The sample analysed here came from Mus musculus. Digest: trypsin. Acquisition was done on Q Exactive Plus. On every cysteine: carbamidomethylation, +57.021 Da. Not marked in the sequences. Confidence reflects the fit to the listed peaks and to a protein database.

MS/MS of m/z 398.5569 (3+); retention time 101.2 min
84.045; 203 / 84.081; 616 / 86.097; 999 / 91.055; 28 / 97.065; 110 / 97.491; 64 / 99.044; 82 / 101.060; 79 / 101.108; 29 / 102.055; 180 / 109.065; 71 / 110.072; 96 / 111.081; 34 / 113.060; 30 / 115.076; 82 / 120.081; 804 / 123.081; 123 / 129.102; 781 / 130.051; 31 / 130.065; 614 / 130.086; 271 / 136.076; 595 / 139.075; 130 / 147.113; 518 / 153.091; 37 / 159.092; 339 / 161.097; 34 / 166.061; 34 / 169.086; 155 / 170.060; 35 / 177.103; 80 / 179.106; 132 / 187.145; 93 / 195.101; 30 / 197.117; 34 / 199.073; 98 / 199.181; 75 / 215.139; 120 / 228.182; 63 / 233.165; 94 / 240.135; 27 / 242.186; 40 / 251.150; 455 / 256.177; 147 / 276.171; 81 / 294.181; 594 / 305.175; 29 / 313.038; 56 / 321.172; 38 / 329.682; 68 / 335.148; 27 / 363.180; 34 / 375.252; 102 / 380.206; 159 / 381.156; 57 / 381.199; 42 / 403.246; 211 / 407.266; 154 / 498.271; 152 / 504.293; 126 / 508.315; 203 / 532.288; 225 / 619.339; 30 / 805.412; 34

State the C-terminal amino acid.
Lysine, K.

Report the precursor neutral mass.
Applying (m/z − 1.00728) × 3 yields 1192.649 Da.

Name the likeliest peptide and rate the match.
LKEEWTLFK (high)

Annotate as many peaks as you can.
84.05 = imm E-H2O; 84.08 = imm K-NH3; 86.10 = imm L/I; 101.11 = imm K; 102.06 = imm E; 120.08 = imm F; 129.10 = y1-H2O; 130.09 = y1-NH3; 147.11 = y1; 159.09 = imm W; 242.19 = b2; 276.17 = y2-H2O; 294.18 = y2; 407.27 = y3; 508.32 = y4

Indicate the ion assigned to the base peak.
Peak at m/z 86.097, assigned imm L/I: the immonium ion of leucine or isoleucine.

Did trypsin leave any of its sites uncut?
1: after K2.

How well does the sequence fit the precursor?
Taking 398.5570 as the calculated m/z, the error equals -0.3 ppm.